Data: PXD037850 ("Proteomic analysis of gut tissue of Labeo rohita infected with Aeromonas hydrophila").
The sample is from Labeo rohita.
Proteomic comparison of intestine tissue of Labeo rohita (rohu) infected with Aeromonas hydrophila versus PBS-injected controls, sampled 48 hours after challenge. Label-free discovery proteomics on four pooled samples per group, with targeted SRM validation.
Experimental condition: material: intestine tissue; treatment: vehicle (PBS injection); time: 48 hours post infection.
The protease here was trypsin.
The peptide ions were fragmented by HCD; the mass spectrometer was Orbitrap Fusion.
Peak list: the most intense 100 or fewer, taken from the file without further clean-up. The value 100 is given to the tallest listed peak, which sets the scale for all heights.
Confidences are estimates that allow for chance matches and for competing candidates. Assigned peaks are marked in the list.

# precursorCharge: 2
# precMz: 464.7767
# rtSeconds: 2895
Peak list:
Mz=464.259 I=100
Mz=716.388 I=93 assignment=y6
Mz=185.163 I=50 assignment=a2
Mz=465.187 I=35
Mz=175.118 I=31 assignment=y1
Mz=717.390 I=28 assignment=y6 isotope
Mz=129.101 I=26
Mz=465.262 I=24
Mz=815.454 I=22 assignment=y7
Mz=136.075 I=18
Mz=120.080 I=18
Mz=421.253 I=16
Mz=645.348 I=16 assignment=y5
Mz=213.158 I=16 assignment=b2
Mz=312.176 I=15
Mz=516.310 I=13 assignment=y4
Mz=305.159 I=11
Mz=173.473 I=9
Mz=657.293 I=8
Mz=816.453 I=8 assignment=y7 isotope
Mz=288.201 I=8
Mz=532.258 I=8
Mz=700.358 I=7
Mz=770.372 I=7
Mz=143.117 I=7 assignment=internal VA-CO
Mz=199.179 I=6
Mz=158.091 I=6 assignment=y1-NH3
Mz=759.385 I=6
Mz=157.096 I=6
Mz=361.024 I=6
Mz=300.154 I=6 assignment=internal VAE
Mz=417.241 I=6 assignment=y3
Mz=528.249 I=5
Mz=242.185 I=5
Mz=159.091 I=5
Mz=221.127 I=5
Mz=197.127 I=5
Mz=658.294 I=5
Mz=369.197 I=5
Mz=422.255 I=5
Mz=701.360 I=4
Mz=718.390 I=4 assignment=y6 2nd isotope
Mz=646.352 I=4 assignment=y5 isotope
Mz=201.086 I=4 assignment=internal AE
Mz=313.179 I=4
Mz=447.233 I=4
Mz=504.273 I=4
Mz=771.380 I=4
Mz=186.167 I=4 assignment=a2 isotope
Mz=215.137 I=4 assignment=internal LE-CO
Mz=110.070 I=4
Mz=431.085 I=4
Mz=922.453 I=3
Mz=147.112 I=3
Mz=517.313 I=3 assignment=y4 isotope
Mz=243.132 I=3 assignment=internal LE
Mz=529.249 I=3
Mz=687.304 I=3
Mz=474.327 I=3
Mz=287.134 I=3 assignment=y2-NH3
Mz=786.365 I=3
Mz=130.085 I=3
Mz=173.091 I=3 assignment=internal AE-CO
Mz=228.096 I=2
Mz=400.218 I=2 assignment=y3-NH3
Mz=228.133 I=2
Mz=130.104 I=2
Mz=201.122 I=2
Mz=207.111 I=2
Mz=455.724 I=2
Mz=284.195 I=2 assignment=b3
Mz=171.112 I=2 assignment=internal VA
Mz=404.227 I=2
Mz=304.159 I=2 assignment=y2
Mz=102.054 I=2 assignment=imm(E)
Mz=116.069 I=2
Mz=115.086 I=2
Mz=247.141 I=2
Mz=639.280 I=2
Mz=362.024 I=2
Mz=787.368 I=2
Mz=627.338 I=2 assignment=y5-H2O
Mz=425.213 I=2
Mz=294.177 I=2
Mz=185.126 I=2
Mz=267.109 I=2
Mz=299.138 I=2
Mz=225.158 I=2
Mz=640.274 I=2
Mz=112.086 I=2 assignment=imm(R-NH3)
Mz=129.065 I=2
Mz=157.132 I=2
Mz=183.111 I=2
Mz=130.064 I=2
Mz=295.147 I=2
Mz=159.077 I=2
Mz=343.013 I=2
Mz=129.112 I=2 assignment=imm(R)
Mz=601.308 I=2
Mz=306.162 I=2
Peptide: IVAEVLER, probability 0.99
Mods: none
Calculated mass: 927.5389 Da
Matched intensity: 42%
Backbone bonds with an ion: 7 of 7
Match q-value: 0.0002
Taxon: Labeo rohita
Precursor neutral mass: 927.539 Da
Probably co-isolated: GGLSSAYNLYGHR, charge 3, m/z 465.57; its peaks: 228.133: b3, 312.176: y2, 369.197: y3, 532.258: y4, 759.385: y6